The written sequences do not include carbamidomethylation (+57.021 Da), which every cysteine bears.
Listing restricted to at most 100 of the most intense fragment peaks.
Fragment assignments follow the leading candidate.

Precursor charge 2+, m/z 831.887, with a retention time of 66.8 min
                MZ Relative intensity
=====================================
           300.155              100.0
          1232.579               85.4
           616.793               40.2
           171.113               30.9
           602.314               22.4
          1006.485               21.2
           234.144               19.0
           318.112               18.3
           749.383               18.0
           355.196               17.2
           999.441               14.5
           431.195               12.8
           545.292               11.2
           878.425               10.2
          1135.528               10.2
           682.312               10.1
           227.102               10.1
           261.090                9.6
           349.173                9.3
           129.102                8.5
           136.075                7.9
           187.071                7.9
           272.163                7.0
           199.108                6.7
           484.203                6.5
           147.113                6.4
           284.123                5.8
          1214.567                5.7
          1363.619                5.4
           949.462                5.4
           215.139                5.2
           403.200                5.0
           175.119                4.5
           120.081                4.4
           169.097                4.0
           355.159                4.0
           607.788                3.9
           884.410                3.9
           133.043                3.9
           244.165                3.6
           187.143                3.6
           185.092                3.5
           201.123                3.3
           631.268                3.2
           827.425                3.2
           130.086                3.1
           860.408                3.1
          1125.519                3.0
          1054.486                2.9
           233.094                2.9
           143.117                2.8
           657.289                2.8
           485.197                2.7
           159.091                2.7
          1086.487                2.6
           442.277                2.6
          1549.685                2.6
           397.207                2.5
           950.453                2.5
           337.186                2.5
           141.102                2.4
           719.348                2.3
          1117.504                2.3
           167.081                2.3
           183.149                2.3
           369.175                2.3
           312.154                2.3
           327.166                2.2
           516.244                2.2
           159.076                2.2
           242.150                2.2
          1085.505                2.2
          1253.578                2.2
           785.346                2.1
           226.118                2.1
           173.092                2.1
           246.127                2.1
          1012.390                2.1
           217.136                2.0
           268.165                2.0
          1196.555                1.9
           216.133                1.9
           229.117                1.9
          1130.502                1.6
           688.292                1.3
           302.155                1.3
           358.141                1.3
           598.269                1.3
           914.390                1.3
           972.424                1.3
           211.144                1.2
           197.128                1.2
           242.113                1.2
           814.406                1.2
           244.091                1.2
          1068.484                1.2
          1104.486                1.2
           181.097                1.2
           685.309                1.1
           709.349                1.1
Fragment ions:
| m/z | ion |
|---|---|
| 147.113 | y1 +K |
| 234.144 | y2 +S |
| 349.173 | y3 +D |
| 545.292 | y5 +PV |
| 602.314 | y6 +G |
| 749.383 | y7 +F |
| 878.425 | y8 +E |
| 949.462 | y9 +A |
| 1006.485 | y10 +G |
| 1135.528 | y11 +E |
| 1232.579 | y12 +P |
| 616.793 | y12++ |
| 1363.619 | y13 +M |
| 682.312 | y13++ |
| 1549.685 | y15 +GE |
| 171.113 | b2 +IG |
| 300.155 | b3 +E |
| 431.195 | b4 +M |
| 657.289 | b6 +PE |
| 785.346 | b8 +GA |
| 914.390 | b9 +E |
| 129.102 | y1-H2O |
| 130.086 | y1-NH3 |
| 216.133 | y2-H2O |
| 860.408 | y8-H2O |
| 1214.567 | y12-H2O |
| 607.788 | y12-H2O++ |
| 143.117 | a2 |
| 272.163 | a3 |
| 403.200 | a4 |
| 159.076 | GE-CO internal |
| 187.071 | GE internal |
| 197.128 | PV internal |
| 199.108 | PE-CO internal |
| 227.102 | PE internal |
| 233.094 | EM-CO internal |
| 261.090 | EM internal |
| 284.123 | PEG internal |
| 312.154 | PVD internal |
| 318.112 | GEM internal |
| 355.159 | PEGA internal |
| 358.141 | EMP internal |
| 369.175 | GPVD internal |
| 484.203 | PEGAE internal |
| 631.268 | PEGAEF internal |
| 120.081 | imm(F) |
Top hit: IGEMPEGAEFGPVDSK, probability 99%
Elemental formula: C72H111N17O26S
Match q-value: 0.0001
Protein's organism: Giardia intestinalis
Observed mass: 1661.759 Da
Residues the ladder does not order: P12-V13

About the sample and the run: Taxonomy: Giardia lamblia ATCC 50803. Proteomic comparison of two UV-mutagenesis-derived, in vitro selected metronidazole-resistant Giardia intestinalis lines (M1, M2) and a spontaneous sensitive revertant (M1NR) with their parental line WB-C6, to find changes underlying metronidazole resistance. Four replicates per line were grown without metronidazole; M1 was also grown with 20 µM metronidazole. Recorded for this sample: material: trophozoite cells; medium: TYI-S-33; strain: WB-C6; genotype: parental, metronidazole sensitive. Proteins were cut into peptides with trypsin. The mass spectrometer used was Q Exactive Plus, with HCD as the fragmentation method.